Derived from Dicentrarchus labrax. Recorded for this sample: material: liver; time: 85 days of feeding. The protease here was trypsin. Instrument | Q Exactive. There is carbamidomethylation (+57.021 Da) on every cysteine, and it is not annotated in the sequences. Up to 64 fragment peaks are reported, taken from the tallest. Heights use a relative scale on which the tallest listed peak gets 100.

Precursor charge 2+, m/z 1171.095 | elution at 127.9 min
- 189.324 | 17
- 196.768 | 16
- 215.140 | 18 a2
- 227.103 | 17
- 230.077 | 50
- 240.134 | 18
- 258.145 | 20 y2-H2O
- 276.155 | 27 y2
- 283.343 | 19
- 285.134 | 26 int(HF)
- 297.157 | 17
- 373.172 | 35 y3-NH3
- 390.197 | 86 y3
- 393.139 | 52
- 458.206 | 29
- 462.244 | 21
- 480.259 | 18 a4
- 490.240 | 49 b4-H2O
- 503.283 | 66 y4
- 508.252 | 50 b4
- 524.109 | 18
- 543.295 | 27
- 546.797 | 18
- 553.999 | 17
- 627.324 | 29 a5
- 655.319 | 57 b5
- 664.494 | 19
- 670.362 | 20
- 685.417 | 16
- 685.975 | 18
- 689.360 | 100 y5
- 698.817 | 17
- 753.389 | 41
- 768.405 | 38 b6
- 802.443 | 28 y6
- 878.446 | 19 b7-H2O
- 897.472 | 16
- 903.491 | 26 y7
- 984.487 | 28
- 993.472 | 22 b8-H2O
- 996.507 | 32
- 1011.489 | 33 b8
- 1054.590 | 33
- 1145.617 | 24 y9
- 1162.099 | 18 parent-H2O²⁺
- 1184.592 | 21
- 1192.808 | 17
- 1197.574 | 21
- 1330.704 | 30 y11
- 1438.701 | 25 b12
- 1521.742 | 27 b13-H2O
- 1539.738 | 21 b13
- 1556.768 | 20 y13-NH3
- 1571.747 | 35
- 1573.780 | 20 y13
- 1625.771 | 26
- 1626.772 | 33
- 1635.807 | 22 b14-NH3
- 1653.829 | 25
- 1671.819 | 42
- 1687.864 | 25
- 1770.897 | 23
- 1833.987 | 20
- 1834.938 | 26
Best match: ELQHFLQDGQELTLWINEK - very strong
Modifications: none; Formula: C106H161N27O33; Calculated monoisotopic mass: 2340.1750 Da; Matched intensity: 52%